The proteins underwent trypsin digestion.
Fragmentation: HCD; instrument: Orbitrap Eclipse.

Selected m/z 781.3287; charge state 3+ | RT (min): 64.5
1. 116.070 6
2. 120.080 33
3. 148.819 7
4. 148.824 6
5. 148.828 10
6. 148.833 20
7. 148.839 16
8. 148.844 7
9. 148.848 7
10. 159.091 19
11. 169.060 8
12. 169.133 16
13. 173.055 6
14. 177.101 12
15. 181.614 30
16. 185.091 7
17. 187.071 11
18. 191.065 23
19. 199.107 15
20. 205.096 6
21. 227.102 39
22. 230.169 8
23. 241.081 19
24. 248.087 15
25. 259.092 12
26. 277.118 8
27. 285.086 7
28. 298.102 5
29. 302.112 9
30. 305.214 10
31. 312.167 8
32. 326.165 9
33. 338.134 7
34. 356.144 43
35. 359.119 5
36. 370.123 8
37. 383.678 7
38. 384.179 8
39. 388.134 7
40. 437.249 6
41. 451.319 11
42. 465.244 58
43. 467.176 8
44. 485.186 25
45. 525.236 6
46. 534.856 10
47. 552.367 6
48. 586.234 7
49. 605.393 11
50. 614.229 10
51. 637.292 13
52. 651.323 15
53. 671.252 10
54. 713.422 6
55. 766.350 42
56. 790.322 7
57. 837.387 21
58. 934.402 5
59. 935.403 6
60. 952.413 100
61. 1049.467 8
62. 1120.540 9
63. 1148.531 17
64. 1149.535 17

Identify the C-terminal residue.
Aspartate (D)

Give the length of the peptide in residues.
A total of 18 residues.

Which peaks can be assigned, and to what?
191.065: y_2; 248.087: y_3; 465.244: b_1; 651.323: b_2; 766.350: b_3; 837.387: b_4; 952.413: b_5; 1049.467: b_6; 1148.531: b_7; 173.055: y_2-H2O; 359.119: y_4-H2O; 934.402: b_5-H2O; 437.249: a_1; 1120.540: a_7; 338.134: PEE-H2O internal; 356.144: PEE internal; 370.123: EEE-H2O internal; 388.134: EEE internal; 485.186: PEEE internal; 614.229: PEEEE internal; 671.252: PEEEEG internal; 120.080: imm F; 159.091: imm W; 305.214: cleaved tag; 935.403: b_5-H2O 13C; 1149.535: b_7 13C

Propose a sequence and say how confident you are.
(+304.21)-C(+57.02)WDADPVPEEEEGFEGGD
How sure: 0.99
Other contenders: none

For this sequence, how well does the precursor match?
The m/z calculates to 781.3291, so the error is -0.5 ppm.

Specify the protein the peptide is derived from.
Drebrin (DBN1, Q16643), residues 632 to 649.

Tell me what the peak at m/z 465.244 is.
The peak at m/z 465.244 is assigned to b_1, which represents the first residue (C), charge 1+.

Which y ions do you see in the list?
y2 and y3.